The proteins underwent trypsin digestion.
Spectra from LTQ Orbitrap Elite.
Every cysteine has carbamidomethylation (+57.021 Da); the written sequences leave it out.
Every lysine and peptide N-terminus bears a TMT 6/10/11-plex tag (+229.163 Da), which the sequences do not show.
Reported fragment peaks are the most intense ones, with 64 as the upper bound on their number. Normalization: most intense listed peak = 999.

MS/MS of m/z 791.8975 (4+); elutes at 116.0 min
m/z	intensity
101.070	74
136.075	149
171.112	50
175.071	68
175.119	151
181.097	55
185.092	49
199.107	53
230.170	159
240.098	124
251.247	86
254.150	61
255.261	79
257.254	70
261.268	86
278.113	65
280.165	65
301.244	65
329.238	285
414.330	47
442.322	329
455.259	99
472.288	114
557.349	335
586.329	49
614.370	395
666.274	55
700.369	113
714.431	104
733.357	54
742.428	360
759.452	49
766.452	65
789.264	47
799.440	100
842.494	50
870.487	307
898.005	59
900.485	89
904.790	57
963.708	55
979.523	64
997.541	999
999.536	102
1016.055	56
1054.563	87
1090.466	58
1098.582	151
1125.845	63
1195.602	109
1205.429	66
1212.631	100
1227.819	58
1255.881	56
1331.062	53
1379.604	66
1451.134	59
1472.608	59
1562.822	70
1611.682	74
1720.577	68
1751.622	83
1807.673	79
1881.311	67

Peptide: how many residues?
Length: 27 residues.

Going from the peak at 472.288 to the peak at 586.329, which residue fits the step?
The peaks are 114.041 apart, matching asparagine (N) with residue mass 114.043.

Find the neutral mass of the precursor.
The neutral mass is 3163.561 Da, from (m/z − 1.00728) × 4.

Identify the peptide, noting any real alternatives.
VIN[Deamidated]GQQQTIDSSSSNYNTPTVNNPSLR
Reliability: 99%

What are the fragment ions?
101.070: Q immonium; 136.075: Y immonium; 171.112: int(TP-CO); 175.071: int(SS); 175.119: y1; 181.097: int(TP-H2O); 185.092: int(PS); 199.107: int(TP); 230.170: whole tag; 278.113: int(NY); 301.244: a1; 329.238: b1; 414.330: a2; 442.322: b2; 455.259: y4-NH3; 472.288: y4; 557.349: b3; 586.329: y5; 614.370: b4; 700.369: y6; 714.431: a5; 742.428: b5; 799.440: y7; 842.494: a6; 870.487: b6; 900.485: y8; 979.523: y9-H2O; 997.541: y9; 1098.582: y10; 1195.602: y11-NH3; 1212.631: y11

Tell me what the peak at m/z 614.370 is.
The ion b4 accounts for m/z 614.370: the first 4 residues (VING), charge 1+.

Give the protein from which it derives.
Hemicentin (MGAL_10B047027, A0A8B6FU41), residues 877 to 903.

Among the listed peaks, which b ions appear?
b1, b2, b3, b4, b5 and b6.